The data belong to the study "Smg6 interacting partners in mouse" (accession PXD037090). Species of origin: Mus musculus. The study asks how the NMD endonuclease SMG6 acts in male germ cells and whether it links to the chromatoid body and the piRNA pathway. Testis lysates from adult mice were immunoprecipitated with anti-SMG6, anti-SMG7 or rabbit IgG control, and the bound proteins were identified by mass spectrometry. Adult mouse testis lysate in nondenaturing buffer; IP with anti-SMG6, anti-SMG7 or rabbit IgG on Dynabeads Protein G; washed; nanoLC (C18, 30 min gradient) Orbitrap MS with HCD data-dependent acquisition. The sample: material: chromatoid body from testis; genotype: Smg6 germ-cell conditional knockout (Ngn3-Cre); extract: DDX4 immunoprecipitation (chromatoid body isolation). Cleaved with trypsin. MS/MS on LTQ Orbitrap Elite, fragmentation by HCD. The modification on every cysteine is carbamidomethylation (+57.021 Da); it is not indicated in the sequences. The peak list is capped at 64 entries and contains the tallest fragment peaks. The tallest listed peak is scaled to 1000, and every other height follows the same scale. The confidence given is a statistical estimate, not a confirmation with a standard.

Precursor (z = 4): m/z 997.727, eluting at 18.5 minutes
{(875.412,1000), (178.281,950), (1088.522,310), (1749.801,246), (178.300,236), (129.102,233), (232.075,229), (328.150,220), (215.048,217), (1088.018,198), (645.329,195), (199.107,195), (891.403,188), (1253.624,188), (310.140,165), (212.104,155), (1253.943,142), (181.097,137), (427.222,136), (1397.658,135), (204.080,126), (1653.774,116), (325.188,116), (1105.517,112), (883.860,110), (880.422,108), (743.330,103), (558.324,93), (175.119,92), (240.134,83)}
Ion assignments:
| m/z | ion |
|---|---|
| 175.12 | y1 +R |
| 645.33 | y5 |
| 891.40 | y7 +MD |
| 1397.66 | y11 |
| 1749.80 | y15 |
| 875.41 | y15++ |
| 1088.02 | y19++ |
| 232.08 | b2 +AC |
| 743.33 | y6-NH3 |
| 204.08 | a2 |
| 310.14 | int. PTE-H2O |
| 325.19 | int. PNI |
| 328.15 | int. PTE |
| 427.22 | int. PTEV |
| 1088.52 | y19++ isotope |
Best candidate: ACPTEVNDNLNQTVEKPNITPPASYTNKMDEVQNR
Estimated confidence: low